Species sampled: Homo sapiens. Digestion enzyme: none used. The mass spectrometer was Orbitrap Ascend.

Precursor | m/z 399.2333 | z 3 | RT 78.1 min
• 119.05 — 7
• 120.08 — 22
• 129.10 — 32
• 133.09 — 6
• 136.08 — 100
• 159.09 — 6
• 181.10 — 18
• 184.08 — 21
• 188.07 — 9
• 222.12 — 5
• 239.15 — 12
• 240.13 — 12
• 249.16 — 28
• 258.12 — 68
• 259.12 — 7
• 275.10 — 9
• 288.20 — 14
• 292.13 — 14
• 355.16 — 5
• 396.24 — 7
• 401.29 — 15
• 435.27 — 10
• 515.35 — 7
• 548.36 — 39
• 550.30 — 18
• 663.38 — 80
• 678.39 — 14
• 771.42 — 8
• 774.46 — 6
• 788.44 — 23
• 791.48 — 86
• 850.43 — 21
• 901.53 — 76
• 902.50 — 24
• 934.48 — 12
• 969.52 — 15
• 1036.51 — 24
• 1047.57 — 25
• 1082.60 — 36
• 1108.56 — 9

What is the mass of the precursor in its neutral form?
Result 1194.678 Da; calc: (m/z − 1.00728) × 3.

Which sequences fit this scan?
LYQKDFLRI [0.99]

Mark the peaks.
120.08  F immonium
136.08  Y immonium
249.16  a2+
288.20  y2+
292.13  internal YQ
396.24  y6++
401.29  y3+
548.36  y4+
663.38  y5+
774.46  y6-NH3+
791.48  y6+
901.53  y7-H2O+
902.50  y7-NH3+
1047.57  b8-NH3+
1082.60  y8+

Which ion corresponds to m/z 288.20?
Ion: y2+. m/z: 288.20. Corresponds to the last 2 residues (RI), charge 1+.